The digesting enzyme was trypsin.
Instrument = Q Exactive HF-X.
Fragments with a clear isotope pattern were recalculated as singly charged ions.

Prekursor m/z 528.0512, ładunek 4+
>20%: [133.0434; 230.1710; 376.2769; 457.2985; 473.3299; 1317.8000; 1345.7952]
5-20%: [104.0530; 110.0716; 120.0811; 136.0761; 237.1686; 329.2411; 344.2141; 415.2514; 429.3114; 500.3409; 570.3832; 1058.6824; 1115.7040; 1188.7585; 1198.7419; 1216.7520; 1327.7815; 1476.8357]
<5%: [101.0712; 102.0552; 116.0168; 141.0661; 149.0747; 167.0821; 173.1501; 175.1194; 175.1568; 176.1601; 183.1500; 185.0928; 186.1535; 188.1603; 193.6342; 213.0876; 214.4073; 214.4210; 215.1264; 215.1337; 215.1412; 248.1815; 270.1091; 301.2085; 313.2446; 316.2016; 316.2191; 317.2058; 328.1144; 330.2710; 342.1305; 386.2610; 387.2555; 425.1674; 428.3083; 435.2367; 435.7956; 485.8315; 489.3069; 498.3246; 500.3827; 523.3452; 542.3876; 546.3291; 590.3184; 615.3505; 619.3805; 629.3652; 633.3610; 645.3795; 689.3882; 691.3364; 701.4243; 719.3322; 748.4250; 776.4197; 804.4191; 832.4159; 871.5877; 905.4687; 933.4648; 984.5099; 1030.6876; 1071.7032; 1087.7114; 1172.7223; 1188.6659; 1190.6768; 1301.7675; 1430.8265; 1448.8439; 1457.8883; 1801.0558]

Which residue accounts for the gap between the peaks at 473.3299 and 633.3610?
The gap is 160.0311, which matches cysteine (C) with carbamidomethylation, residue mass 160.0306.

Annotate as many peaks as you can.
376.2769 = y(1), 473.3299 = y(2), 237.1686 = y(2)^2+, 633.3610 = y(3), 344.2141 = b(1), 457.2985 = b(2), 570.3832 = b(3), 701.4243 = b(4), 1058.6824 = b(5), 1115.7040 = b(6), 1216.7520 = b(7), 1345.7952 = b(8), 1476.8357 = b(9), 615.3505 = y(3)-H2O, 1198.7419 = b(7)-H2O, 1327.7815 = b(8)-H2O, 316.2191 = a(1), 542.3876 = a(3), 1030.6876 = a(5), 1087.7114 = a(6), 1188.7585 = a(7), 1317.8000 = a(8), 1448.8439 = a(9), 489.3069 = MK(tmt) internal, 546.3291 = MK(tmt)G internal, 645.3795 = K(tmt)GTE internal, 102.0552 = imm(E), 104.0530 = imm(M), 133.0434 = imm(C(cam)), 230.1710 = tag ion

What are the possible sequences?
(tmt)-NLIMK(tmt)GTEMC(cam)PK(tmt) (confidence 99%)

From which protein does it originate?
Pre-mRNA-processing factor 6 (PRPF6, O94906), residues 330 to 341.

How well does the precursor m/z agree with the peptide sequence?
A theoretical m/z of 528.0514 puts the error at -0.4 ppm.